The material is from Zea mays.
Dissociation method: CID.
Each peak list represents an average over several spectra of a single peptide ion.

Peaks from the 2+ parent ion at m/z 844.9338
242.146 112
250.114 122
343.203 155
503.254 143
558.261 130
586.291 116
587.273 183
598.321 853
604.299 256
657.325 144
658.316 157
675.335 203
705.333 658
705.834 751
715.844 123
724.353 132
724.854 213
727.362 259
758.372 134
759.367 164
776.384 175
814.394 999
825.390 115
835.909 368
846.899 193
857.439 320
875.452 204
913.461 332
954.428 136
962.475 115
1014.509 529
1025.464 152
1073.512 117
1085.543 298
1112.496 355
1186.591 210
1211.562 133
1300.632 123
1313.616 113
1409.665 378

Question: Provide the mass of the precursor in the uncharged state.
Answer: It is 1687.853 Da, since (m/z − 1.00728) × 2 gives that value.

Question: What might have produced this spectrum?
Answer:
1. AAVFNTATVSEPSAPAR (very strong)

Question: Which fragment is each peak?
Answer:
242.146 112 b3
250.114 122 n/a
343.203 155 y3
503.254 143 b5
558.261 130 n/a
586.291 116 b6-H2O
587.273 183 b6-NH3
598.321 853 y6
604.299 256 b6
657.325 144 b7-H2O
658.316 157 b7-NH3
675.335 203 b7
705.333 658 n/a
705.834 751 n/a
715.844 123 y14-NH3(2+)
724.353 132 y14(2+)
724.854 213 y14(2+) iso1
727.362 259 y7
758.372 134 b8-H2O
759.367 164 n/a
776.384 175 b8
814.394 999 y8
825.390 115 n/a
835.909 368 precursor-H2O(2+)
846.899 193 n/a
857.439 320 b9-H2O
875.452 204 b9
913.461 332 y9
954.428 136 n/a
962.475 115 b10
1014.509 529 y10
1025.464 152 n/a
1073.512 117 b11-H2O
1085.543 298 y11
1112.496 355 n/a
1186.591 210 y12
1211.562 133 n/a
1300.632 123 y13
1313.616 113 n/a
1409.665 378 n/a

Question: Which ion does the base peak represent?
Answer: At m/z 814.394: y8, corresponding to the last 8 residues (SEPSAPAR), charge 1+.

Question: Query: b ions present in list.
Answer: b3, b5, b6, b7, b8, b9 and b10.

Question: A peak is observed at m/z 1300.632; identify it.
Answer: m/z 1300.632 = y13; the last 13 residues (NTATVSEPSAPAR), charge 1+.